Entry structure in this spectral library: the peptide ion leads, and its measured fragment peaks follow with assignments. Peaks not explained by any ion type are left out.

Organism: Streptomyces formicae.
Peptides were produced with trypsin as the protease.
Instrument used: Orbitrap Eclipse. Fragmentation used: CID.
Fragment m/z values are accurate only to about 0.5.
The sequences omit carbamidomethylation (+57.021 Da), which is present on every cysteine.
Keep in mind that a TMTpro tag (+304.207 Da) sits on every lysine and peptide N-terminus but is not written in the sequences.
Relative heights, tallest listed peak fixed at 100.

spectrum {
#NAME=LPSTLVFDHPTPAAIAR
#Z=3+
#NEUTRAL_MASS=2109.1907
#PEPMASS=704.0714
      M/Z      Int.       ion
-----------------------------
    418.3        13        b1
    467.4        25     y9^2+
    589.4        11 b8^2+ or y11-18^2+
    598.3        22        y6
    647.9        28    y12^2+
    658.0        28     b9^2+
    796.5       100        y8
    797.4        26 y8 isotope
    816.6        42        b5
    817.4         6 b5 isotope
    846.9        15    y16^2+
    876.5         8    b14^2+
    915.6        14        b6
    933.5        19        y9
   1177.7        35        b8
   1178.6        11 b8 isotope
}
Posterior probability: 0.99

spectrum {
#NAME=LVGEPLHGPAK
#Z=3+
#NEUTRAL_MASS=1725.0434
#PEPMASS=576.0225
      M/Z      Int.       ion
-----------------------------
    407.2        56     y5^2+
    418.3         6        b1
    451.3        32        y1
    452.2         5 y1 isotope
    512.3        53     y7^2+
    522.4        19        y2
    525.8        71     b7^2+
    554.3        63     b8^2+
    567.8        13  y8-18^2+
    570.3        34 precursor-18^3+
    602.9         4     b9^2+
    619.4        68        y3
    620.5        24 y3 isotope
    676.5       100        y4
    677.4        46 y4 isotope
    703.4        42        b4
    704.4        22 b4 isotope
    913.6        56        b6
    914.6        41 b6 isotope
   1050.7         3        b7
   1051.5         3 b7 isotope
}
Posterior probability: 0.99

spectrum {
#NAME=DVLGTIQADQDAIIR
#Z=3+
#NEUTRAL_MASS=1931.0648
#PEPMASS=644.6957
      M/Z      Int.       ion
-----------------------------
    288.2        54        y2
    401.2        45        y3
    451.3        61     y8^2+
    472.4        25        y4
    473.2         9 y4 isotope
    515.2        26     y9^2+
    519.3        21        b2
    552.3        85     b8^2+
    571.7        32    y10^2+
    587.4        11        y5
    632.4        31        b3
    689.4        21        b4
    715.4        11        y6
    730.9        11    b11^2+
    766.9        97    b12^2+
    772.4        28     b5-18
    790.5        83        b5
    791.5        31 b5 isotope
    814.0        20 b13-18^2+
    823.0        67    b13^2+
    830.5        73        y7
    831.4        40 y7 isotope
    880.0       100    b14^2+
    901.5        90        y8
    902.5        59 y8 isotope
    903.6        59        b6
   1012.5        10     y9-17
   1029.5        75        y9
}
Posterior probability: 0.99